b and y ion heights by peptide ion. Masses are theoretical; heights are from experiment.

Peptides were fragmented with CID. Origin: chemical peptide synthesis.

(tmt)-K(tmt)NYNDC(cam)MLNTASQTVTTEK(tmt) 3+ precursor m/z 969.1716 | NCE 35
376.2757 190 y1
489.7923 60 b4^2+
505.3183 140 y2
518.2978 10 y7^2+
547.3057 599 b5^2+
587.4281 40 b1
606.3660 280 y3
627.3211 140 b6^2+
647.8562 40 y10^2+
692.8413 330 b7^2+
701.4710 30 b2
704.8777 20 y11^2+
707.4137 869 y4
749.3834 350 b8^2+
761.4197 20 y12^2+
806.4821 999 y5
856.9286 559 b10^2+
864.5344 40 b3
892.4472 360 b11^2+
906.9553 40 y14^2+
907.5298 529 y6
935.9632 599 b12^2+
978.5773 40 b4
999.9925 470 b13^2+
1035.5884 200 y7
1050.5164 509 b14^2+
1093.6042 160 b5
1100.0505 430 b15^2+
1122.6204 549 y8
1150.5743 260 b16^2+
1160.0433 10 y18^2+
1193.6575 270 y9
1201.0983 60 b17^2+
1253.6349 20 b6
1265.6195 210 b18^2+
1294.7052 130 y10
1384.6754 70 b7
1408.7480 110 y11
1497.7594 80 b8
1521.8322 40 y12
1611.8024 50 b9
1712.8500 20 b10
1783.8872 30 b11
1812.9033 70 y14
1870.9192 10 b12

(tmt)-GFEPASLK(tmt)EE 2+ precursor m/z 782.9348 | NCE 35
287.1917 100 b1
434.2601 220 b2
501.7871 10 y7^2+
563.3027 759 b3
566.3084 10 y8^2+
634.3609 170 y3
644.8869 470 b8^2+
660.3555 70 b4
709.4082 819 b9^2+
731.3926 120 b5
747.4450 120 y4
818.4246 90 b6
834.4770 160 y5
905.5141 70 y6
931.5087 90 b7
1002.5669 999 y7
1131.6095 130 y8
1278.6779 50 y9

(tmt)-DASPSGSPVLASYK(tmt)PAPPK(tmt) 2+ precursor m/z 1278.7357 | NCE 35
376.2757 230 y1
416.2343 60 b2
473.3285 180 y2
503.2663 190 b3
570.3813 999 y3
641.4184 70 y4
687.3511 60 b5
708.9344 40 y9^2+
738.4711 569 y5
744.3726 90 b6
765.4764 30 y10^2+
831.4046 320 b7
863.5370 200 y12^2+
907.0530 40 y13^2+
910.0037 310 b14^2+
928.4573 30 b8
935.5638 40 y14^2+
958.5301 30 b15^2+
979.0798 30 y15^2+
994.0486 190 b16^2+
1027.5258 519 b9
1042.5751 50 b17^2+
1071.1222 80 y17^2+
1091.1014 20 b18^2+
1095.7290 340 y6
1106.6407 390 y18^2+
1140.6099 320 b10
1211.6470 360 b11
1258.7924 80 y7
1298.6790 100 b12
1345.8243 430 y8
1416.8615 320 y9
1461.7423 120 b13
1529.9456 190 y10
1629.0140 20 y11
1726.0668 310 y12
1813.0988 40 y13
1819.0002 669 b14
1870.1202 40 y14
1916.0530 30 b15
1957.1522 30 y15
1987.0901 539 b16